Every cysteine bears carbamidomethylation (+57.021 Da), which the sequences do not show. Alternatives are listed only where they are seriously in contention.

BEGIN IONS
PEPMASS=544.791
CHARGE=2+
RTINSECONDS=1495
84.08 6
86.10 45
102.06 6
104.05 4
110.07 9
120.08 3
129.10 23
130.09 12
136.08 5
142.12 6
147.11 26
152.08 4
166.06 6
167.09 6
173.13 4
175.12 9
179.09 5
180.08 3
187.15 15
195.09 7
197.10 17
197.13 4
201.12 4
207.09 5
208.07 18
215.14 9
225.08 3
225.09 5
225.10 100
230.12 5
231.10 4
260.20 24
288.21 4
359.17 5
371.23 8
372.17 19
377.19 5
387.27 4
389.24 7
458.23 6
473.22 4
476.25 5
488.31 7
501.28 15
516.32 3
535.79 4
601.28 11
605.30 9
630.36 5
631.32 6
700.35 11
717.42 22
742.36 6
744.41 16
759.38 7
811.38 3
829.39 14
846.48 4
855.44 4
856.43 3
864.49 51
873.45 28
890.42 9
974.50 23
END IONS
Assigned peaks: 147.11 -> y1; 260.20 -> y2; 389.24 -> y3; 488.31 -> y4; 717.42 -> y6; 864.49 -> y7; 501.28 -> y8^2; 225.10 -> b2; 372.17 -> b3; 473.22 -> b4; 601.28 -> b5; 700.35 -> b6; 829.39 -> b7; 129.10 -> y1-18; 130.09 -> y1-17; 371.23 -> y3-18; 846.48 -> y7-18; 207.09 -> b2-18; 811.38 -> b7-18; 197.10 -> a2; 535.79 -> precursor-18^2; 230.12 -> internal TQ; 359.17 -> internal FTQ-18; 377.19 -> internal FTQ; 458.23 -> internal TQVE; 476.25 -> internal FTQV; 84.08 -> immonium K-17; 86.10 -> immonium L/I; 102.06 -> immonium E; 110.07 -> immonium H; 120.08 -> immonium F
Match: SHFTQVEIK - 0.99
Modifications: none; Calculated monoisotopic mass: 1087.5662 Da; Share of listed intensity explained: 66%; Cleavages seen: 8 of 8; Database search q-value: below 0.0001; Observed mass: 1087.567 Da

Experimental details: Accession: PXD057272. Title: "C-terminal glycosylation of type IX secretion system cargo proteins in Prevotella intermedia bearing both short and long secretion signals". Sample organism: Prevotella intermedia ATCC 25611 = DSM 20706. Anaerobic culture 24 h; membrane, vesicle and culture fluid fractions; partial TFMS deglycosylation; SDS-PAGE into 12 gel segments, in-gel trypsin digestion; nanoLC-MS/MS on Orbitrap Fusion Lumos with FAIMS (-25/-45 V), HCD and targeted CID. Recorded for this sample: strain: ATCC 25611; medium: brain-heart infusion and tryptic soy broth with hemin, vitamin K and cysteine; time: 24 h growth. Digestion protease: trypsin. MS/MS acquired on Orbitrap Fusion Lumos.